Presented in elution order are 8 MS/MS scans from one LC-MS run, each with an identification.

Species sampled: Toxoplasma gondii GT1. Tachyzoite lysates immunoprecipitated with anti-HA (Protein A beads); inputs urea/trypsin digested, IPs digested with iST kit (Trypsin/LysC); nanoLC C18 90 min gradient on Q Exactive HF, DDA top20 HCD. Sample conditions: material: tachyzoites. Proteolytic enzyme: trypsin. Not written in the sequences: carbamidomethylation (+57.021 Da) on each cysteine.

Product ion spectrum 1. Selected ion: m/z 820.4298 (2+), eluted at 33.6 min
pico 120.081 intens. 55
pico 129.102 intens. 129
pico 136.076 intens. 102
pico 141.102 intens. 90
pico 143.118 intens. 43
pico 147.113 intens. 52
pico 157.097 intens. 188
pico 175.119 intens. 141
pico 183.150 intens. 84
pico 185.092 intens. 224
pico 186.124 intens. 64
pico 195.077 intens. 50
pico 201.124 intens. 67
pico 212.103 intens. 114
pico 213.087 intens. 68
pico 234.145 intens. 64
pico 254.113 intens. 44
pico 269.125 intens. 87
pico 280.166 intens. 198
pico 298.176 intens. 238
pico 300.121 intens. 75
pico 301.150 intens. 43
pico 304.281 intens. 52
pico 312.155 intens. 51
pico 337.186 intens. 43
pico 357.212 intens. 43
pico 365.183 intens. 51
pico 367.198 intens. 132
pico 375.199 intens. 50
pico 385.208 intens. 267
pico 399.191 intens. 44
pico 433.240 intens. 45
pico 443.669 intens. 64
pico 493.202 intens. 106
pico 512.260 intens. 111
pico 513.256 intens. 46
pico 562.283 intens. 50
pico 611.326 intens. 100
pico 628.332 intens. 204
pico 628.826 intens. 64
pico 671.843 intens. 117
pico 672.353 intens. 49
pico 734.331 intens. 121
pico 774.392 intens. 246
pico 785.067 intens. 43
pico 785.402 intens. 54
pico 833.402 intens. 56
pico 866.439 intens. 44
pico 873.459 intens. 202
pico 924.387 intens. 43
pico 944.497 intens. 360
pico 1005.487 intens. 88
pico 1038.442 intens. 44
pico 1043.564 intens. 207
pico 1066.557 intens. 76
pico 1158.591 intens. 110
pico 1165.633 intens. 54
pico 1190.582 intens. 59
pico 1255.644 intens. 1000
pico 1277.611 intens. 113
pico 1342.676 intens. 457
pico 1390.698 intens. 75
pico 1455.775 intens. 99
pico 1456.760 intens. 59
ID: SPISPDVAVYVHAER 99%
Monoisotopic mass: 1638.8366 Da; Protein's organism: Toxoplasma gondii
Peak identities: 136.076 imm Y, 157.097 a2, 175.119 y1, 185.092 b2, 201.124 IS internal, 213.087 PD internal, 280.166 b3-H2O, 298.176 b3, 300.121 SPD internal, 312.155 PDV internal, 357.212 a4, 367.198 b4-H2O, 375.199 y3, 385.208 b4, 399.191 SPDV internal, 512.260 y4, 611.326 y5, 628.332 y11^2+, 671.843 y12^2+, 774.392 y6, 873.459 y7, 944.497 y8, 1043.564 y9, 1158.591 y10, 1255.644 y11, 1342.676 y12

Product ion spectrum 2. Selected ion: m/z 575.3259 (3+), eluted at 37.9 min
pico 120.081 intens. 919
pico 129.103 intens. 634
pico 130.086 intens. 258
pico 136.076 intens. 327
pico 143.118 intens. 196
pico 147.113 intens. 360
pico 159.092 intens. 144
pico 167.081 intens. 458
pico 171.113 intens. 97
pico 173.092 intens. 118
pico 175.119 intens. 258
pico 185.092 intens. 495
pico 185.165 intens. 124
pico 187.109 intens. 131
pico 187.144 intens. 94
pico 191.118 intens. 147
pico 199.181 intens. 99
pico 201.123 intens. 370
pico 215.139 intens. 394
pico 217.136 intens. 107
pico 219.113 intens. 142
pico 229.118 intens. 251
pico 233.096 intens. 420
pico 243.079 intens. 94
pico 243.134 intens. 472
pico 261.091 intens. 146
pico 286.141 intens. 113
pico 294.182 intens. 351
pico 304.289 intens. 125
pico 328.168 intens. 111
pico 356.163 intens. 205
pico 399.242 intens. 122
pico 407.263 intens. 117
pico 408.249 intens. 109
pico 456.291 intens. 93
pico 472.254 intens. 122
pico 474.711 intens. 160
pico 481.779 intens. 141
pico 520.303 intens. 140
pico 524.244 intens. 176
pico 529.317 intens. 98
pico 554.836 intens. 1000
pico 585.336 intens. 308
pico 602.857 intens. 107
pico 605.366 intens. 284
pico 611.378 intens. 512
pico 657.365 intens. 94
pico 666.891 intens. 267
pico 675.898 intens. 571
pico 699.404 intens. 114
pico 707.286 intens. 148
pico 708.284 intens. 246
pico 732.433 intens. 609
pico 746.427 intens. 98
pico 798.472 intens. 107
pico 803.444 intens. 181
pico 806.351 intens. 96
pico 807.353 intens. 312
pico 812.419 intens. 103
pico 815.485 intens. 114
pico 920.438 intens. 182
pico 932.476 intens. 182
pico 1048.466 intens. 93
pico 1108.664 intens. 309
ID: EMIELPLRHPTLFK 99%
Monoisotopic mass: 1722.9491 Da; Protein's organism: Toxoplasma gondii
Peak identities: 120.081 imm F, 129.103 y1-H2O, 130.086 y1-NH3, 147.113 y1, 187.144 TL-CO internal, 215.139 TL internal, 233.096 a2, 243.079 b2-H2O, 243.134 IE internal, 261.091 b2, 294.182 y2, 356.163 b3-H2O, 407.263 y3, 554.836 y9^2+, 605.366 y5, 611.378 y10^2+, 666.891 y11-H2O^2+, 675.898 y11^2+, 1108.664 y9

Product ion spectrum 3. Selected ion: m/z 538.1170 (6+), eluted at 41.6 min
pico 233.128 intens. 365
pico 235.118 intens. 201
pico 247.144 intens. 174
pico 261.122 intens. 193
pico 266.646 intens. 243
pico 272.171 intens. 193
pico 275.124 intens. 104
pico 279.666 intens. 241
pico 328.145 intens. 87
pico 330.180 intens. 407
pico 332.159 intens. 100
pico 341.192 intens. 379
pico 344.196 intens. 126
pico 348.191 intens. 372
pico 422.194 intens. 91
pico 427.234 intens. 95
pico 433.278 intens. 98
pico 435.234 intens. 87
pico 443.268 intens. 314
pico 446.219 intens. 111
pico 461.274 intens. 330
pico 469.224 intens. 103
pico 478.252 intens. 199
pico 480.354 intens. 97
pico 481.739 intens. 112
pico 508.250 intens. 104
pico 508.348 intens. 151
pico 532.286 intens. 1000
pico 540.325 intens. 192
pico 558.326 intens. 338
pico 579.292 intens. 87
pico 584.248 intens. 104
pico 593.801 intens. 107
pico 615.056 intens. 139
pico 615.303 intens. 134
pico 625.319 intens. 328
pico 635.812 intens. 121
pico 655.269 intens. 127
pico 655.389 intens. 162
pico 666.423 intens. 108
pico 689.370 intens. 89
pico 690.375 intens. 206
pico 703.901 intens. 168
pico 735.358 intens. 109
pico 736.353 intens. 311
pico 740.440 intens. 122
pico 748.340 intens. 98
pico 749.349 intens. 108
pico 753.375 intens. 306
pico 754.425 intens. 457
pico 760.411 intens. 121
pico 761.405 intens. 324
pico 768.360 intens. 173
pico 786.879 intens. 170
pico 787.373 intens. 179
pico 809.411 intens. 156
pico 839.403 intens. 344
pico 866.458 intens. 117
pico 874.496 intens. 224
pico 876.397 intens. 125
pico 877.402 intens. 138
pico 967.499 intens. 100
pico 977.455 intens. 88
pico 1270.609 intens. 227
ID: VFTLPPLPYAHDALAPHISSETLQFHHGK 90%
Monoisotopic mass: 3222.6615 Da; Protein's organism: Toxoplasma gondii
Peak identities: 247.144 b2, 330.180 b3-H2O, 332.159 PYA internal, 341.192 y3, 348.191 b3, 422.194 FHH internal, 433.278 a4, 435.234 PHIS internal, 443.268 b4-H2O, 461.274 b4, 478.252 y4, 540.325 b5-H2O, 558.326 b5, 584.248 PYAHD internal, 625.319 y5, 635.812 y11^2+, 655.389 b6, 736.353 y6-NH3, 753.375 y6, 809.411 y14^2+, 866.458 y7, 967.499 y8, 1270.609 y11

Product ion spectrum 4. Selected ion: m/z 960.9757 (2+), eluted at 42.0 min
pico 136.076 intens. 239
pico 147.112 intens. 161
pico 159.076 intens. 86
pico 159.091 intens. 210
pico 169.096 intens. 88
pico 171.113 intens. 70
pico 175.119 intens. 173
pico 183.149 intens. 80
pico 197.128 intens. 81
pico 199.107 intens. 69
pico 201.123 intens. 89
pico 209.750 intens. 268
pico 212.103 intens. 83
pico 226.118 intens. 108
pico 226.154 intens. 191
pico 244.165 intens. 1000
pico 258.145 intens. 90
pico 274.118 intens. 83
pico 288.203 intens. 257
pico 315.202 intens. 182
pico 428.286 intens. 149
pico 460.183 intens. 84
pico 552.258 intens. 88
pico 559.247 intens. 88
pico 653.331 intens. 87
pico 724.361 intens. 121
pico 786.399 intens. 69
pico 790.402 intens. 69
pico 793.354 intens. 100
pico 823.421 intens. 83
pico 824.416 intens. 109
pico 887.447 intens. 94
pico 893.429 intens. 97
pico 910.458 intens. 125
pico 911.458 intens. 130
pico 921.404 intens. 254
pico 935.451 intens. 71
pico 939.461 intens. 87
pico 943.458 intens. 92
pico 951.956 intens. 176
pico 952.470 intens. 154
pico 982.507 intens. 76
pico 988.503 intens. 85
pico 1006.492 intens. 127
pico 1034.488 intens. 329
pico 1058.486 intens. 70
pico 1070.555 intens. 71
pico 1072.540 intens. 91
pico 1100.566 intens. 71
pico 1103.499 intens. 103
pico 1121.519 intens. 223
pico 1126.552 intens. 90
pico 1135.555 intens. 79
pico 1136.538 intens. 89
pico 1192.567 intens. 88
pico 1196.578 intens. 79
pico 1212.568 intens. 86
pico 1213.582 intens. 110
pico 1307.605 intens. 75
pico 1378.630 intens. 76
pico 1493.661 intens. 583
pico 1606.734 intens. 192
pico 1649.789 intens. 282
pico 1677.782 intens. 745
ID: RDTGEAYQISWADLAPK 99%
Monoisotopic mass: 1919.9377 Da; Protein's organism: Toxoplasma gondii
Peak identities: 136.076 imm Y, 147.112 y1, 159.076 TG internal, 159.091 imm W, 169.096 AP internal, 201.123 IS internal, 226.154 y2-H2O, 244.165 y2, 274.118 SW internal, 315.202 y3, 428.286 y4, 460.183 SWAD internal, 552.258 b10-H2O^2+, 559.247 b5, 921.404 b8, 952.470 precursor-NH3^2+, 1006.492 a9, 1034.488 b9, 1103.499 b10-H2O, 1121.519 b10, 1307.605 b11, 1378.630 b12, 1493.661 b13, 1606.734 b14, 1649.789 a15, 1677.782 b15

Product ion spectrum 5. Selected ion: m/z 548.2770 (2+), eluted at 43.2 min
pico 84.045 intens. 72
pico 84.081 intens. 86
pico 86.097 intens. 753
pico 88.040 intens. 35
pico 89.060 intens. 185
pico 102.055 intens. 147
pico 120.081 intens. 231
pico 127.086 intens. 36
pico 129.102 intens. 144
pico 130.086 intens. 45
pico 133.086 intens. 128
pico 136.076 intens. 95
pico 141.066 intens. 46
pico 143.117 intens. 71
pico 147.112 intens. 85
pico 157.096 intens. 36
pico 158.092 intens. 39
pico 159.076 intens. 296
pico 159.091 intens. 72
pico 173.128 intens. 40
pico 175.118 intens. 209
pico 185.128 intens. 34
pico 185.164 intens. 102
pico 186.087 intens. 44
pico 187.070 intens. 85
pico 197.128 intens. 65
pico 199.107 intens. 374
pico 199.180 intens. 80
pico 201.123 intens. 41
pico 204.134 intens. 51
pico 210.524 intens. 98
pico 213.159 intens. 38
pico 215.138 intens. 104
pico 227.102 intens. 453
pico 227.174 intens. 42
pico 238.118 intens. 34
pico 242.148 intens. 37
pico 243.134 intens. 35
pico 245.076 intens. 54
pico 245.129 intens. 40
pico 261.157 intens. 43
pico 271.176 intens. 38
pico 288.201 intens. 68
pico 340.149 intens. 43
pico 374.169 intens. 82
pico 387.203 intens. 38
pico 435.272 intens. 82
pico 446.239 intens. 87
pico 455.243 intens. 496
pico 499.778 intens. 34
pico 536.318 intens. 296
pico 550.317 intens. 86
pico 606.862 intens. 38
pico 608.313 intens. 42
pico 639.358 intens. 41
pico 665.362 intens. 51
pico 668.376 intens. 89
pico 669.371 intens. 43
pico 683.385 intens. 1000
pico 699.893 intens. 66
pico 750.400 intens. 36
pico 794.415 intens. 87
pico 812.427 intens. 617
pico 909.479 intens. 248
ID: DAPEFTFLR 99%
Monoisotopic mass: 1094.5397 Da; Protein's organism: Toxoplasma gondii
Peak identities: 84.045 imm E-H2O, 86.097 imm L/I, 88.040 a1, 102.055 imm E, 120.081 imm F, 158.092 y1-NH3, 159.076 a2, 175.118 y1, 187.070 b2, 199.107 PE-CO internal, 227.102 PE internal, 261.157 FL internal, 271.176 y2-NH3, 288.201 y2, 374.169 PEF internal, 435.272 y3, 446.239 y7-H2O^2+, 455.243 y7^2+, 536.318 y4, 683.385 y5, 794.415 y6-H2O, 812.427 y6, 909.479 y7

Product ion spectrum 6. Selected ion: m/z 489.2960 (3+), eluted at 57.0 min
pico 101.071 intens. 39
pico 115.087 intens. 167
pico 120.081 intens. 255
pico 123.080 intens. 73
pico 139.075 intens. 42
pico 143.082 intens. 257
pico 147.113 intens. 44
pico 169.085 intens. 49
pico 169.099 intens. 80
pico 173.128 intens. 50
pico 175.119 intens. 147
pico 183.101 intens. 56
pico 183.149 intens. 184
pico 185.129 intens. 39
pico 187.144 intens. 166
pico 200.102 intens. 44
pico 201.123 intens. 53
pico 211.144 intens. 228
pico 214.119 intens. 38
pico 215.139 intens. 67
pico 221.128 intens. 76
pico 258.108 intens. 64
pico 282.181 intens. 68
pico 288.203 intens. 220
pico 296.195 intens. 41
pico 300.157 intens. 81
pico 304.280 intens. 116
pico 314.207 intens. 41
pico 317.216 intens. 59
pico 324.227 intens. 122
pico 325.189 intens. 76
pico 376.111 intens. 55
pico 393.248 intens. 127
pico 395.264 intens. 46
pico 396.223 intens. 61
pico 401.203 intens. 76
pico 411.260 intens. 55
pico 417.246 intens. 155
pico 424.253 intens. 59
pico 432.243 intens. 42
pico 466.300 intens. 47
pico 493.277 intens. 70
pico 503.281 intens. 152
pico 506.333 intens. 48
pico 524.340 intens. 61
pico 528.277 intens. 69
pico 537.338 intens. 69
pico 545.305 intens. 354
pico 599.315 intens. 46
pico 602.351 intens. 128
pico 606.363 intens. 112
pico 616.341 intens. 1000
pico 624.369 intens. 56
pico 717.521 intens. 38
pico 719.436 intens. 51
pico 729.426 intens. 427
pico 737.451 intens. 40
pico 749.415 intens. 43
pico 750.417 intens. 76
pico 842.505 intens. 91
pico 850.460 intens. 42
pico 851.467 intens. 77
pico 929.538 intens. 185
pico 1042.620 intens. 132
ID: AAAPLLSLIAQELR 99%
Monoisotopic mass: 1464.8664 Da; Protein's organism: Toxoplasma gondii
Peak identities: 101.071 imm Q, 115.087 a2, 143.082 b2, 173.128 LS-CO internal, 175.119 y1, 183.149 PL-CO internal, 185.129 IA internal, 200.102 AQ internal, 201.123 LS internal, 211.144 PL internal, 214.119 b3, 258.108 QE internal, 282.181 APL internal, 288.203 y2, 296.195 LLS-H2O internal, 300.157 y5-NH3^2+, 314.207 LLS internal, 324.227 PLL internal, 395.264 APLL internal, 411.260 PLLS internal, 417.246 y3, 424.253 b5, 524.340 PLLSL internal, 528.277 y4-NH3, 537.338 b6, 545.305 y4, 599.315 y5-NH3, 606.363 b7-H2O, 616.341 y5, 624.369 b7, 719.436 b8-H2O, 729.426 y6, 737.451 b8, 842.505 y7, 929.538 y8, 1042.620 y9
Further peaks fit a co-eluting peptide: TLGEIVTFVADAVK [z=3] - 147.113 y1, 215.139 b2, 317.216 y3, 401.203 b4, 432.243 y4, 503.281 y5, 602.351 y6, 749.415 y7

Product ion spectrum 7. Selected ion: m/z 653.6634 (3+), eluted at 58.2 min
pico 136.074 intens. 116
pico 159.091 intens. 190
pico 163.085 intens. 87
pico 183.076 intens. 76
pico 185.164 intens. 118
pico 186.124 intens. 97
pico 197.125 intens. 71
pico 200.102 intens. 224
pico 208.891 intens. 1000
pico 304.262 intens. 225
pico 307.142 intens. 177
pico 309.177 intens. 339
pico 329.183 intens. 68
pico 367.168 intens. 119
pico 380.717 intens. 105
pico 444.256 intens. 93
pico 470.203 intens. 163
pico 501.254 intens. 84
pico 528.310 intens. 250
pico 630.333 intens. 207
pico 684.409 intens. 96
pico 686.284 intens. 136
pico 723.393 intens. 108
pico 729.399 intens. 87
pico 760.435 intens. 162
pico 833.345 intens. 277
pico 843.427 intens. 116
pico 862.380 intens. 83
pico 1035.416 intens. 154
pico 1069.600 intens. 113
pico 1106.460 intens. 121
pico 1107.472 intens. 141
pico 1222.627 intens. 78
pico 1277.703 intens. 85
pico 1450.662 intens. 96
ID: AQIVLNTLAAMFSEYCK 90%
Monoisotopic mass: 1957.9642 Da; Protein's organism: Toxoplasma gondii
Peak identities: 136.074 imm Y, 183.076 b2-NH3, 200.102 b2, 307.142 y2, 329.183 LNT internal, 470.203 y3, 686.284 y5, 723.393 b7-NH3, 833.345 y6, 1035.416 y8, 1106.460 y9, 1107.472 y9 isotope

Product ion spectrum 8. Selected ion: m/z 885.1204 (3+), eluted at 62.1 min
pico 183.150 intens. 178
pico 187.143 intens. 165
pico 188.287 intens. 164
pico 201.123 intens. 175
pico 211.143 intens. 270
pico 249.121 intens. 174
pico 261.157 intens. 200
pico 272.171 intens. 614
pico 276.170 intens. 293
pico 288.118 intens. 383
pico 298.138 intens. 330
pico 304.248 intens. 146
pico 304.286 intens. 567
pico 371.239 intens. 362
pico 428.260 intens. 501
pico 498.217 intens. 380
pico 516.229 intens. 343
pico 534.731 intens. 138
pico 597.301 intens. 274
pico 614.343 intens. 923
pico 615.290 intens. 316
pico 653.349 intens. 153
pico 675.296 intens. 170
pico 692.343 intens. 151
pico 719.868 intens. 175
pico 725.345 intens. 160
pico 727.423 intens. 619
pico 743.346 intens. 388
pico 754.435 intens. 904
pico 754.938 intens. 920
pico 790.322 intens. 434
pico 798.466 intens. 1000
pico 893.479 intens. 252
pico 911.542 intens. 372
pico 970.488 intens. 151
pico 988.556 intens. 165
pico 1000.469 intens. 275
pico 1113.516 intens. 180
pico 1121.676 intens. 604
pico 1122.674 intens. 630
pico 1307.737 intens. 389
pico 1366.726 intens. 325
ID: EVSEAVQPAETFEDPLLALWGVPR 90%
Monoisotopic mass: 2652.3435 Da; Protein's organism: Toxoplasma gondii
Peak identities: 183.150 PL-CO internal, 201.123 a2, 211.143 PL internal, 249.121 TF internal, 272.171 y2, 288.118 SEA internal, 298.138 b3-H2O, 371.239 y3, 428.260 y4, 498.217 b5-H2O, 516.229 b5, 614.343 y5, 675.296 PAETFE internal, 725.345 b7-H2O, 727.423 y6, 798.466 y7, 911.542 y8, 1121.676 y10, 1122.674 y10 isotope